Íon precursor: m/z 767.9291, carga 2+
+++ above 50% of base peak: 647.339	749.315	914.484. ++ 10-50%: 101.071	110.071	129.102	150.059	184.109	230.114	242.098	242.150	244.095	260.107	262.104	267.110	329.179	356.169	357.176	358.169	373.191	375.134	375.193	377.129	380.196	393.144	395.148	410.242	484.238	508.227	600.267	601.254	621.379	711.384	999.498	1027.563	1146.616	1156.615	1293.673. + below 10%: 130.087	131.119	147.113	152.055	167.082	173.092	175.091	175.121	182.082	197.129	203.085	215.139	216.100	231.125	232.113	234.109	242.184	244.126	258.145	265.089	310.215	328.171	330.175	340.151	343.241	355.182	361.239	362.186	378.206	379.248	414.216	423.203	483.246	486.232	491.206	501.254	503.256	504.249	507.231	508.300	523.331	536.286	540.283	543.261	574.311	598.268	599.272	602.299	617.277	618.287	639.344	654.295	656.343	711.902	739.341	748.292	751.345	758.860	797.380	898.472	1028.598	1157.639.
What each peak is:
- 147.113: y1
- 914.484: y8
- 1027.563: y9
- 1156.615: y10
- 1293.673: y11
- 647.339: y11^2
- 711.384: y12^2
- 242.184: b2
- 379.248: b3
- 621.379: b5
- 1146.616: b10
- 129.102: y1-H2O
- 130.087: y1-NH3
- 258.145: y2-H2O
- 501.254: y4-NH3
- 361.239: b3-H2O
- 380.196: internal HEI
- 110.071: imm H
Putative peptide: IKHEIPAVEELEK (0.99)
Formula: C69H115N17O22 | Theoretical neutral mass: 1533.8403 Da | Error: +2.2 ppm | Bond coverage: 7 of 12 | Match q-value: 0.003 | Source protein: Dissimilatory sulfite reductase alpha subunit (SAMN02745219_00872, A0A1M6D9M2) | Observed mass: 1533.844 Da

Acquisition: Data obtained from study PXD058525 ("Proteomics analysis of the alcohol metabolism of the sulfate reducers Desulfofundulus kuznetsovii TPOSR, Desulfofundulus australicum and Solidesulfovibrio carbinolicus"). Recorded for this sample: organism: Desulfofundulus kuznetsovii; strain: TPOSR; material: cells; genotype: wild type; treatment: electron donor: butanol; dose: 5 mM; medium: sulfate basal medium with cobalt and vitamin B12; time: mid-exponential phase; setting: 55 °C. Proteolysis was carried out with trypsin. Fragment spectra were generated by HCD and measured on Orbitrap Exploris 480.